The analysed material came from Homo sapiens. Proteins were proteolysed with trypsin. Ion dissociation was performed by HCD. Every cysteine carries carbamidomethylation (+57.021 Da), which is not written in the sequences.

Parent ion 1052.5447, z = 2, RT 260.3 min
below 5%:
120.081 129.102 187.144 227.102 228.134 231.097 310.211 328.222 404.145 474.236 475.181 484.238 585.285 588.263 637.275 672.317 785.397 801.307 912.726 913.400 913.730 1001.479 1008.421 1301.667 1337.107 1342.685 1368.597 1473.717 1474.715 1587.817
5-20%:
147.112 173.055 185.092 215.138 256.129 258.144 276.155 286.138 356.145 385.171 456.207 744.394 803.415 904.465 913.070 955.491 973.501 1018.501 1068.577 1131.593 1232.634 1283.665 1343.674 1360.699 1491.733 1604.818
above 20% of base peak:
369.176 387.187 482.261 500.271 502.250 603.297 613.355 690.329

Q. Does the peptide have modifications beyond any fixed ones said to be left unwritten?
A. Yes. To report: carbamylation on the N-terminus.

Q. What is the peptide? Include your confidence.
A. [Carbamyl]-EITLLMQTLNTLSTPEEK - 99%

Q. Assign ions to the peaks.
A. y1 = 147.11, y2 = 276.16, y4 = 502.25, y5 = 603.30, y6 = 690.33, y7 = 803.42, y8 = 904.47, y9 = 1018.50, y10 = 1131.59, y11 = 1232.63, y12 = 1360.70, y13 = 1491.73, y14 = 1604.82, b1 = 173.06, b2 = 286.14, b3 = 387.19, b4 = 500.27, b5 = 613.36, b6 = 744.39, b8 = 973.50, b11 = 1301.67, y1-H2O = 129.10, y4-H2O = 484.24, y5-H2O = 585.29, y6-H2O = 672.32, y7-H2O = 785.40, y9-NH3 = 1001.48, y12-H2O = 1342.69, y12-NH3 = 1343.67, y13-H2O = 1473.72, y13-NH3 = 1474.72, b3-H2O = 369.18, b4-H2O = 482.26, b8-H2O = 955.49, b9-H2O = 1068.58, b11-H2O = 1283.67, a2 = 258.14, internal IT-CO = 187.14, internal IT = 215.14, internal PE = 227.10, internal LN = 228.13, internal ITL-H2O = 310.21, internal ITL = 328.22, internal PEE = 356.15, internal LMQT = 474.24

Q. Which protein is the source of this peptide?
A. Alpha-taxilin (TXLNA, P40222), residues 171 to 188.

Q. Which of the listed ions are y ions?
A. y1, y2, y4, y5, y6, y7, y8, y9, y10, y11, y12, y13 and y14.

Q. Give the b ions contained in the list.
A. b1, b2, b3, b4, b5, b6, b8 and b11.

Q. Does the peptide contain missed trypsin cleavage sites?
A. Zero missed sites.